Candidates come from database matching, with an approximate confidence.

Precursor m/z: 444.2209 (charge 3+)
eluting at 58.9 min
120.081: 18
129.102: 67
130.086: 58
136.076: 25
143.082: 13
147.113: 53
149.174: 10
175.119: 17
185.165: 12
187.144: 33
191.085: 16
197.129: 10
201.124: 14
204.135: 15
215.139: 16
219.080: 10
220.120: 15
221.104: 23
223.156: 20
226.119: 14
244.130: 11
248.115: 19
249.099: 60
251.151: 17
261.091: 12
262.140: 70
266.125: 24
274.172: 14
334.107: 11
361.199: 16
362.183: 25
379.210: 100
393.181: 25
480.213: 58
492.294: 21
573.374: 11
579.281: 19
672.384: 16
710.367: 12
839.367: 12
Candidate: IQHIMEVSMDK [98%]
Mods: none | Calculated mass: 1329.6421 Da | Precursor error: -0.9 ppm | Bonds covered: 7 of 10 | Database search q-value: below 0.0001 | Measured neutral mass: 1329.641 Da | Residues whose order the peaks leave open: I1-H3, M5-E6
Peak labels: 147.113 (y1+); 262.140 (y2+); 393.181 (y3+); 480.213 (y4+); 579.281 (y5+); 839.367 (y7+); 379.210 (b3+); 492.294 (b4+); 129.102 (y1-H2O+); 130.086 (y1-NH3+); 244.130 (y2-H2O+); 361.199 (b3-H2O+); 362.183 (b3-NH3+); 191.085 (int(SM-CO)); 219.080 (int(SM)); 223.156 (int(HI-CO)); 251.151 (int(HI)); 261.091 (int(ME)); 266.125 (int(QH)); 334.107 (int(SMD))

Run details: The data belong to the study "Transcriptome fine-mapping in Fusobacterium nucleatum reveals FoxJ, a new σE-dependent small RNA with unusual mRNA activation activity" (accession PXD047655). The sample is from Fusobacterium nucleatum subsp. nucleatum ATCC 23726. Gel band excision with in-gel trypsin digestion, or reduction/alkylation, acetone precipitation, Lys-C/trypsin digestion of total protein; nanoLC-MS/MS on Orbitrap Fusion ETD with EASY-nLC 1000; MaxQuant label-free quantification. Proteolysis was carried out with trypsin. The peptide ions were fragmented by HCD; the mass spectrometer was Orbitrap Fusion.